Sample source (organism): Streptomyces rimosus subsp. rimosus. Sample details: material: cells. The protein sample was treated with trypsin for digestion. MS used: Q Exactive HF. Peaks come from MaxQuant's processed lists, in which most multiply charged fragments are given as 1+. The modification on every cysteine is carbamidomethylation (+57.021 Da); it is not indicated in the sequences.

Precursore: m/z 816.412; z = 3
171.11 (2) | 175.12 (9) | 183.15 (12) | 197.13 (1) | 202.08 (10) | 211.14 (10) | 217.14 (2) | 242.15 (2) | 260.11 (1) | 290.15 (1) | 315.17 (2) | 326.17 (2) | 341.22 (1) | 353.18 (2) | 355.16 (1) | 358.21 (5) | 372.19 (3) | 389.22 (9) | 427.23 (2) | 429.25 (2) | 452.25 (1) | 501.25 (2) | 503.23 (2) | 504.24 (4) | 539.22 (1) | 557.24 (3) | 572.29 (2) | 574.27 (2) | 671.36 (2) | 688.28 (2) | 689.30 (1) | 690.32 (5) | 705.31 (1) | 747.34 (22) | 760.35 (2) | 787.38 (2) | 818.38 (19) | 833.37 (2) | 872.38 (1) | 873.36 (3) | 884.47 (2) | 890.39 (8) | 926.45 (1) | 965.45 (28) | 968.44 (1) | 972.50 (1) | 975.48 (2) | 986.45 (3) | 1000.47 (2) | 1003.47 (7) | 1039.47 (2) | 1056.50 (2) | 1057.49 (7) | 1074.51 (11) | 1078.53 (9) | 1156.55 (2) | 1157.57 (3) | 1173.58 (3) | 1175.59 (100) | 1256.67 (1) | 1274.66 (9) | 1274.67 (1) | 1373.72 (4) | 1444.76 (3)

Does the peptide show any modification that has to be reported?
No, none to report.

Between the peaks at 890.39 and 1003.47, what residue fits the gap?
For a gap of 113.08, the match is leucine or isoleucine (L/I), with residue mass 113.08.

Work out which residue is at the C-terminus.
That is arginine (R).

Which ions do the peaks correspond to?
171.11,internal LG
175.12,y1
183.15,internal PL-CO
197.13,internal VP
202.08,b2
211.14,internal PL
242.15,internal GLA
260.11,internal MQ
290.15,y2
315.17,b3
341.22,internal GLAV
355.16,b4-NH3
358.21,internal PLF
372.19,b4
389.22,y3
429.25,internal PLFA
503.23,b5
504.24,y4
557.24,b6-NH3
574.27,b6
688.28,b7-NH3
690.32,y5
705.31,b7
747.34,y6
818.38,y7
833.37,b8
872.38,b9-H2O
873.36,b9-NH3
890.39,b9
965.45,y8
975.48,a10
986.45,b10-NH3
1003.47,b10
1056.50,b11-H2O
1057.49,b11-NH3
1074.51,b11
1078.53,y9
1156.55,b12-NH3
1157.57,y10-H2O
1173.58,b12
1175.59,y10
1274.66,y11
1373.72,y12
1444.76,y13

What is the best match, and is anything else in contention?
{"SNLGMAMQGLAVVPLFAGWDVDR": "99%"}